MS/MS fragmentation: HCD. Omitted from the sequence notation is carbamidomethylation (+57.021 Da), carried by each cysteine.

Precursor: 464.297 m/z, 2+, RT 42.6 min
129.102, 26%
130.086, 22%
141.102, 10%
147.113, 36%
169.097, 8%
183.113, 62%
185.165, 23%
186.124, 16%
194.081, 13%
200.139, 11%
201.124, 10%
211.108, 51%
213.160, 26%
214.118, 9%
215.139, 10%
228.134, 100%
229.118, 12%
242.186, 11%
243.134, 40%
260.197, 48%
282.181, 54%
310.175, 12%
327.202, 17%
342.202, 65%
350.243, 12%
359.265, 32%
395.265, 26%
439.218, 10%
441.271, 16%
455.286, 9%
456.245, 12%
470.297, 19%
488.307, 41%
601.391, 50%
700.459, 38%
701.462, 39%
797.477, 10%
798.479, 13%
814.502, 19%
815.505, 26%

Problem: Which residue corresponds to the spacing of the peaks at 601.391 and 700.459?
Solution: The spacing of 99.068 matches valine (V), whose residue mass is 99.068.

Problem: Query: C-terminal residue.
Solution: That is lysine (K).

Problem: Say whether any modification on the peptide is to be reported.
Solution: No, none.

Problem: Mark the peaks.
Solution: 129.102 y1-H2O+; 130.086 y1-NH3+; 147.113 y1+; 185.165 internal VL-CO; 186.124 internal NV-CO; 200.139 a2+; 201.124 internal EV-CO; 211.108 b2-NH3+; 213.160 internal VL; 214.118 internal NV; 215.139 internal LE-CO; 228.134 b2+; 229.118 internal EV; 242.186 y2-H2O+; 243.134 internal LE; 260.197 y2+; 310.175 b3-NH3+; 327.202 b3+; 342.202 internal VLE; 359.265 y3+; 441.271 internal VLEV; 455.286 internal LEVL; 456.245 internal NVLE; 470.297 y4-H2O+; 488.307 y4+; 601.391 y5+; 700.459 y6+; 797.477 y7-NH3+; 814.502 y7+

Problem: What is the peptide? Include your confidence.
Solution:
1) LNVLEVLK	0.99

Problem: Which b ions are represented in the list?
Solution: b2 and b3.

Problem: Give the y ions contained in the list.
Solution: y1, y2, y3, y4, y5, y6 and y7.

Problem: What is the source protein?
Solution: Guanine deaminase (GDA, Q9Y2T3), residues 313 to 320.